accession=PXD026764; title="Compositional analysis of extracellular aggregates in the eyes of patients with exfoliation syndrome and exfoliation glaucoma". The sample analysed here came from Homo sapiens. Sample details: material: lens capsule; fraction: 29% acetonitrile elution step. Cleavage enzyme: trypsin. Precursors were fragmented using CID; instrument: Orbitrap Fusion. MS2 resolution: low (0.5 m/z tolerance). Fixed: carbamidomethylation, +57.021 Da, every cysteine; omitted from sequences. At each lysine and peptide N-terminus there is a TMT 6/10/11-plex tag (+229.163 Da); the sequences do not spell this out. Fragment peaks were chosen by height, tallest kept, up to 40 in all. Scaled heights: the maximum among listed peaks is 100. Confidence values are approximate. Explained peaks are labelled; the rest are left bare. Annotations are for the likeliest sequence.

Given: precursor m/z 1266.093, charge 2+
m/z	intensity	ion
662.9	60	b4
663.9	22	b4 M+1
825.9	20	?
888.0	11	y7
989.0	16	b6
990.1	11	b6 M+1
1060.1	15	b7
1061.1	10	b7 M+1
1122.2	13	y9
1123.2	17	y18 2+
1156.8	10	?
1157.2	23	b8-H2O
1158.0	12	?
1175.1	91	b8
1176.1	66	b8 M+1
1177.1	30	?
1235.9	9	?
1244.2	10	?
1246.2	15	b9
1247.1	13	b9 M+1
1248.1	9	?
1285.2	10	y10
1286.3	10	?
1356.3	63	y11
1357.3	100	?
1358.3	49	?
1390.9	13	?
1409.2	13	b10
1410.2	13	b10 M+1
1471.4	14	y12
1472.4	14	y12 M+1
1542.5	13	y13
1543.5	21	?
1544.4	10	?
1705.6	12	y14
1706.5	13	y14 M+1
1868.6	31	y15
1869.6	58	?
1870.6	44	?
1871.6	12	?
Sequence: GTCN(deam)YYAN(deam)AYSFWLATIER (98%)
Calculated mass: 2530.1678 Da
Explained intensity: 58%
Bonds covered: 9 of 18
From protein: Collagen alpha-1(IV) chain (COL4A1, P02462)
Protein positions: 1620-1638
Order taken from the database: T2-N4, S11-F12, W13-R19